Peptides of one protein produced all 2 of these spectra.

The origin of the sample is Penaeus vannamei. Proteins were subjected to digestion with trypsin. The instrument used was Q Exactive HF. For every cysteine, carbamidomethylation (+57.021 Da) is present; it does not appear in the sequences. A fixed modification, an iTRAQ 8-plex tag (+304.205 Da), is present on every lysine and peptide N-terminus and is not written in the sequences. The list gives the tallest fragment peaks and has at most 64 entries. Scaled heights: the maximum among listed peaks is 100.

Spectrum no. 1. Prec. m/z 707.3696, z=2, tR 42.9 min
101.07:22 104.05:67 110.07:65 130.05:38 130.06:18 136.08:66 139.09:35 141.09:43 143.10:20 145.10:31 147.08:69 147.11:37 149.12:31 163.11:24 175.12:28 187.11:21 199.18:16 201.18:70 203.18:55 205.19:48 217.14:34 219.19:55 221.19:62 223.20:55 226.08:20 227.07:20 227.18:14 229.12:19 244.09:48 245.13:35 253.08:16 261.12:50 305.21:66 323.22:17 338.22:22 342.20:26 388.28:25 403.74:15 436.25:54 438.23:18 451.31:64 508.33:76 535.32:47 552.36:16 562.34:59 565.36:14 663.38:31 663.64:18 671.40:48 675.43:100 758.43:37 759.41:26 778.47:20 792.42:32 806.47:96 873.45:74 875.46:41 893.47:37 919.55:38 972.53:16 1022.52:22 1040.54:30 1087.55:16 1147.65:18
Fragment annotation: 147.08 [y(1)], 261.12 [y(2)], 436.25 [b(1)], 535.32 [b(2)], 663.38 [b(3)], 792.42 [b(4)], 893.47 [b(5)], 1040.54 [b(6)], 130.05 [y(1)-NH3], 244.09 [y(2)-NH3], 875.46 [b(5)-H2O], 1022.52 [b(6)-H2O], 101.07 [immonium Q], 104.05 [immonium M]
First choice: MVQETFINQ
Match confidence: near certain
Also possible: none

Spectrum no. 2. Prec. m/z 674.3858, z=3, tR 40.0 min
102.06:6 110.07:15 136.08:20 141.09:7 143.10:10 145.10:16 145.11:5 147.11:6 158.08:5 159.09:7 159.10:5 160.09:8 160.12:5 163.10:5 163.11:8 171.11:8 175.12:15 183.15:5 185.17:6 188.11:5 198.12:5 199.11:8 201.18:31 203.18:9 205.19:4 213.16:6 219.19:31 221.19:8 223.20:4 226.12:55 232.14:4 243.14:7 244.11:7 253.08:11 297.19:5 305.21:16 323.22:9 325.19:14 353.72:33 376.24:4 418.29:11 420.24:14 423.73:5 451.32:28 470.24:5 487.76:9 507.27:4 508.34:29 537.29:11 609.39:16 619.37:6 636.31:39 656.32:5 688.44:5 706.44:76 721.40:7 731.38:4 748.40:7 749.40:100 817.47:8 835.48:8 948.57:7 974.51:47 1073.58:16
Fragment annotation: 451.32 [y(1)], 508.34 [y(2)], 609.39 [y(3)], 706.44 [y(4)], 353.72 [y(4)++], 835.48 [y(5)], 948.57 [y(6)], 420.24 [b(1)], 507.27 [b(2)], 636.31 [b(3)], 749.40 [b(4)], 974.51 [b(6)], 1073.58 [b(7)], 688.44 [y(4)-H2O], 817.47 [y(5)-H2O], 731.38 [b(4)-H2O], 721.40 [a(4)], 171.11 [internal PT-CO], 185.17 [internal VL-CO], 198.12 [internal PQ-CO], 199.11 [internal PT], 213.16 [internal VL], 226.12 [internal PQ], 243.14 [internal EL], 325.19 [internal PQV], 102.06 [immonium E], 305.21 [tag ion]
First choice: DSELPQVLEPTGK
Match confidence: near certain
Also possible: none

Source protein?
Adenylyl cyclase-associated protein (C7M84_004819, A0A3R7PMB6).

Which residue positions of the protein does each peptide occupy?
MVQETFINQ (128-136), DSELPQVLEPTGK (151-163).

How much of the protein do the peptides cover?
A total of 22 of 541 residues (4%).